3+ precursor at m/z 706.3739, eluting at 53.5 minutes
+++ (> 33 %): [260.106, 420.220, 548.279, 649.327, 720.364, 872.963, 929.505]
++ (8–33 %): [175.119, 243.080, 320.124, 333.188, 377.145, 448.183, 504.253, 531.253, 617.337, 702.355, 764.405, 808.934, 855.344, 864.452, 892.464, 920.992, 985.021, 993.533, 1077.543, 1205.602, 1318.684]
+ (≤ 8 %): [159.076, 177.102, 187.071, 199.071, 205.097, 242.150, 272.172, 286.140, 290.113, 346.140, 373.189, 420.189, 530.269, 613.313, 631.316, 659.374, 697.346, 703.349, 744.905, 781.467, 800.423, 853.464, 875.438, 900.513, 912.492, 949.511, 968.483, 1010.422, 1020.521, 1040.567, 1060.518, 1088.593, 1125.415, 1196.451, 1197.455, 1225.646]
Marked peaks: y1 = 175.119; y4 = 504.253; y5 = 617.337; y6 = 764.405; y7 = 892.464; y8 = 1020.521; y9 = 1077.543; y10 = 1205.602; y11 = 1318.684; y12++ = 744.905; y13++ = 808.934; y14++ = 872.963; y15++ = 929.505; y16++ = 993.533; b2 = 260.106; b3 = 373.189; b8 = 1040.567; b10 = 1225.646; b14++ = 864.452; y7-NH3 = 875.438; y9-NH3 = 1060.518; y9-H2O++ = 530.269; y13-NH3++ = 800.423; y15-NH3++ = 920.992; y16-NH3++ = 985.021; b2-NH3 = 243.080; QL internal = 242.150
Putative IDs: {"MQLQQR(+14.02)LQGQQFLNQSR": "highly likely, 90%"}
Modified residues: methylation on R6
Theoretical neutral mass: 2116.0960 Da
Bond coverage: 15 of 16
Protein match: Nuclear receptor coactivator 3 (NCOA3, Q9Y6Q9)
Location: 1172-1188
Protein's organism: Homo sapiens
Order not fixed by the main ion series: Q15-S16

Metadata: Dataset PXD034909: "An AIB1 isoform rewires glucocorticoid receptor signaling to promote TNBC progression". In terms of species, the sample is from Homo sapiens. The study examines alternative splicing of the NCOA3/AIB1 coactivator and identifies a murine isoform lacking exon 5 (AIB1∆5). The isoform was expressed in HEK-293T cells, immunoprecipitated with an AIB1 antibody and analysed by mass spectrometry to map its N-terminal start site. Sample conditions: strain: HEK-293T; material: cells; genotype: transient overexpression of murine AIB1 exon 5 skipped isoform (AIB1∆5); time: 24 h after transfection; treatment: pull-down with anti-AIB1 antibody; extract: AIB1 immunoprecipitate. Proteolysis was carried out with trypsin. Acquired on Orbitrap Fusion Lumos with HCD.